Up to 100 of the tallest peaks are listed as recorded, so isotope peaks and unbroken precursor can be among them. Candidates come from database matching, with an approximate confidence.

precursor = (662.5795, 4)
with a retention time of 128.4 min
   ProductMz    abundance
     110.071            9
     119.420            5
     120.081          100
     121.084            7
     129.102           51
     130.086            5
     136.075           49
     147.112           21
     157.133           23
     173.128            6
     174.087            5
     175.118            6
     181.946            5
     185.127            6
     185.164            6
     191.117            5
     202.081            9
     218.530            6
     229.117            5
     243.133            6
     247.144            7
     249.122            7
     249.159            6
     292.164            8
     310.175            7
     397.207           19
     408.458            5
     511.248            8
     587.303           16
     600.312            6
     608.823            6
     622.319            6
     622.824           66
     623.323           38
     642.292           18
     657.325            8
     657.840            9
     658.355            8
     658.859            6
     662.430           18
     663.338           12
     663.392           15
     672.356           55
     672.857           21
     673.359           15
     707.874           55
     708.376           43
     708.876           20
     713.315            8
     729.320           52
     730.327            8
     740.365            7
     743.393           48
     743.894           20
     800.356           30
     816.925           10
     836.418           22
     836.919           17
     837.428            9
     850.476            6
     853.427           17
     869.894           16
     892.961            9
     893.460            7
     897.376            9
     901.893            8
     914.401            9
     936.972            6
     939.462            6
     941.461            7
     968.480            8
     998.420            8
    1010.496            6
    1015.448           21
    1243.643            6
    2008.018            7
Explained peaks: y1 +K at 147.112, y2 +Y at 310.175, y3 +S at 397.207, y4 +N at 511.248, y5 +M at 642.292, y6 +S at 729.320, y7 +A at 800.356, y8 +N at 914.401, y9 +T at 1015.448, b2 +KY at 292.164, b8 at 850.476, b11++ +HAD at 587.303, b12++ +A at 622.824, b13++ +V at 672.356, b14++ +A at 707.874, b15++ +A at 743.393, b16++ +F at 816.925, y1-H2O at 129.102, y1-NH3 at 130.086, y8-NH3 at 897.376, y9-NH3 at 998.420, internal IA-CO at 157.133, internal NS-CO at 174.087, internal IA at 185.127, internal NS at 202.081, internal VF at 247.144, internal FT at 249.122, immonium H at 110.071, immonium F at 120.081, immonium Y at 136.075, immonium F 13C at 121.084, b12++ 13C at 623.323, b13++ 13C at 672.857, b13++ 13C2 at 673.359, b14++ 13C at 708.376, b14++ 13C2 at 708.876, y6 13C at 730.327, b15++ 13C at 743.894
Top candidate: KYIAGVFAHADAVAAFTNASMNSYK
ID confidence: 0.99
Other candidates: none found
PTMs: none
Molecular formula: C120H179N31O35S
Precursor error: -0.4 ppm
Matched intensity: 74%
Backbone bonds with an ion: 16 of 24
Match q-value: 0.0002
Observed mass: 2646.289 Da
Stretches of unproven order: K1-Y2, I3-A8, H9-D11

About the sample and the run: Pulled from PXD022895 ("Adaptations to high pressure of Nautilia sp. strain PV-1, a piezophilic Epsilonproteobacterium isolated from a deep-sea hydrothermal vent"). The sample was taken from Nautilia sp. PV-1. Proteolytic enzyme: trypsin. Acquisition was done on Q Exactive HF.